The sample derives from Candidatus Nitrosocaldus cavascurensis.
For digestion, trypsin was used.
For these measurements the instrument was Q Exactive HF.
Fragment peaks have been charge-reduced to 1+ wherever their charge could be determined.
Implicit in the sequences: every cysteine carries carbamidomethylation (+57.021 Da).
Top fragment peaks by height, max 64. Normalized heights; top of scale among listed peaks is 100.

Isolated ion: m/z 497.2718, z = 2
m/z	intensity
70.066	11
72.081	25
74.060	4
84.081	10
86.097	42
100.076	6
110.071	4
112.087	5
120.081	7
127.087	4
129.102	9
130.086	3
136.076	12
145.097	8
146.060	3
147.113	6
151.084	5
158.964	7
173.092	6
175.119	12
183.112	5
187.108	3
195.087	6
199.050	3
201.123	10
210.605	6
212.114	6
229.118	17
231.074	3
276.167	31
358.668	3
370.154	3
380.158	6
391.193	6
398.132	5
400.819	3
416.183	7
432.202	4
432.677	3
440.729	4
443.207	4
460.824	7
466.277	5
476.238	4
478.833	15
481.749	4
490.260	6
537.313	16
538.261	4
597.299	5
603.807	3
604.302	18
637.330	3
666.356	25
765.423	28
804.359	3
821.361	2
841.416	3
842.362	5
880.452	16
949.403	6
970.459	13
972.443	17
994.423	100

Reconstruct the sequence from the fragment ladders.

With m/z 497.2718 and charge 2+, the precursor has a neutral mass of 992.529 Da.

y series from the C-terminal end, starting value H2O + H+ (19.018):
y1 147.113: +128.095 = K
y3 466.277: +319.164 = a mass that would fit R + Y
y4 537.313: +71.036 = A
y5 666.356: +129.043 = E
y6 765.423: +99.067 = V
y7 880.452: +115.029 = D
Step from the final y ion to the whole peptide (MH+): 113.08 = L/I

These singly charged ions give only part of the sequence: LDVEA[gap 319.164]K. Mass does not tell L from I, so L stands for either.

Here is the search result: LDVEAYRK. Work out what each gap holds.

- YR: calculated 319.164, observed 319.164
Its calculated mass is 992.529 Da, and the precursor gives 992.529.

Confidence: 0.99
Peaks accounted for: 86.097 is imm L/I | 765.423 is y6 | 72.081 is imm V | 666.356 is y5 | 229.118 is b2 | 537.313 is y4 | 880.452 is y7 | 136.076 is imm Y | 201.123 is a2 | 84.081 is imm K-NH3 | 129.102 is y1-H2O | 147.113 is y1 | 112.087 is imm R-NH3 | 466.277 is y3 | 440.729 is y7²⁺ | 130.086 is y1-NH3